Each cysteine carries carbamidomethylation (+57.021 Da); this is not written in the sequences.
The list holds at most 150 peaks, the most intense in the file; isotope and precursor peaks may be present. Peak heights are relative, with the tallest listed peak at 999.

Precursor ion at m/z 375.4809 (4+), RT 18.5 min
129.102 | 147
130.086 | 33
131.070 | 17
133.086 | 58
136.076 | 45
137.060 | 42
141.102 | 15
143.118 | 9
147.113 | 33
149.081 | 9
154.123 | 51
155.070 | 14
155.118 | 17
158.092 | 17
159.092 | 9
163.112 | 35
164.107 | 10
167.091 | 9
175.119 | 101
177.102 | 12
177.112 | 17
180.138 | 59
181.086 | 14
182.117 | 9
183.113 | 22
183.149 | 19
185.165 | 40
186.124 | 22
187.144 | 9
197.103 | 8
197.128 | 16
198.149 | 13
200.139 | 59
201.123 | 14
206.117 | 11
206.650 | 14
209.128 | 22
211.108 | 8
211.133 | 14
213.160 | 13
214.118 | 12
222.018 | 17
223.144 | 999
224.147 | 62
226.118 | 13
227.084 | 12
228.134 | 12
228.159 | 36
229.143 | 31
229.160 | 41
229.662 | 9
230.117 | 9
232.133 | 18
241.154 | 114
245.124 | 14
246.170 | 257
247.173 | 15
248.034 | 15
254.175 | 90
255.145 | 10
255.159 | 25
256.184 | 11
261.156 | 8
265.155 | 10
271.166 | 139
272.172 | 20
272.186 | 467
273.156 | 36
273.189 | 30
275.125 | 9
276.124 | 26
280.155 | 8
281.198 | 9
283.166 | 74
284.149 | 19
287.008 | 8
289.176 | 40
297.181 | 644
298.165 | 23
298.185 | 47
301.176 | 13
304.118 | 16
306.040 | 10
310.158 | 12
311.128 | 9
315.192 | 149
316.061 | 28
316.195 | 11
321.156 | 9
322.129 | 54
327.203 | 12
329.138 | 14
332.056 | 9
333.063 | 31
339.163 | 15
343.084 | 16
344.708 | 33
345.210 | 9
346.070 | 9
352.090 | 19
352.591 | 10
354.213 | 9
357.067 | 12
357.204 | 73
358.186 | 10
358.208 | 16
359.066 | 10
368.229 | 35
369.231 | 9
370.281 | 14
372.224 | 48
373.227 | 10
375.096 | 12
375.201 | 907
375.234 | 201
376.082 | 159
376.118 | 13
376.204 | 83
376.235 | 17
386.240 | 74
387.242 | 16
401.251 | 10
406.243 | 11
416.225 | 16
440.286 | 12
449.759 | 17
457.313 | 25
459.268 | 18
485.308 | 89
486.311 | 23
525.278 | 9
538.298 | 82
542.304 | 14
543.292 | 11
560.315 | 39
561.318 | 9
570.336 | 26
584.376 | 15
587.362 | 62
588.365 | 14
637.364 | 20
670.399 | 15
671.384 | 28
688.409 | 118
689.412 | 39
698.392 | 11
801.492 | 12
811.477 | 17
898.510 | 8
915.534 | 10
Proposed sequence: SGKIVVNLTGRLNK
Certainty: highly likely
Competing matches: none
Modifications: none
Elemental formula: C65H119N21O19
Cleavages seen: 9 of 13
Observed mass: 1497.894 Da
Fragment annotation: y1-18 (129.102), y1-17 (130.086), y1 (147.113), b3-18 (255.145), y2 (261.156), b3 (273.156), y6^2 (344.708), y6^2 isotope (345.210), b4-18 (368.229), b4-18 isotope (369.231), b4 (386.240), b4 isotope (387.242), y7^2 (401.251), y8-17^2 (449.759), a5 (457.313), b5 (485.308), b5 isotope (486.311), y5-17 (570.336), b6 (584.376), y5 (587.362), y5 isotope (588.365), y6-18 (670.399), y6-17 (671.384), y6 (688.409), y6 isotope (689.412), y7 (801.492), y8-17 (898.510), y8 (915.534)

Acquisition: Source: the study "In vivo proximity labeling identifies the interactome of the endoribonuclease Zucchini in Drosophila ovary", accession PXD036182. The sample was taken from Drosophila melanogaster. Experimental condition: material: ovary; genotype: transgenic Zucchini-TurboID; treatment: bait: Zucchini-TurboID; extract: streptavidin-enriched biotinylated peptides. The digest was prepared with trypsin. The fragmentation method was HCD, and the measurements were made on Orbitrap Eclipse.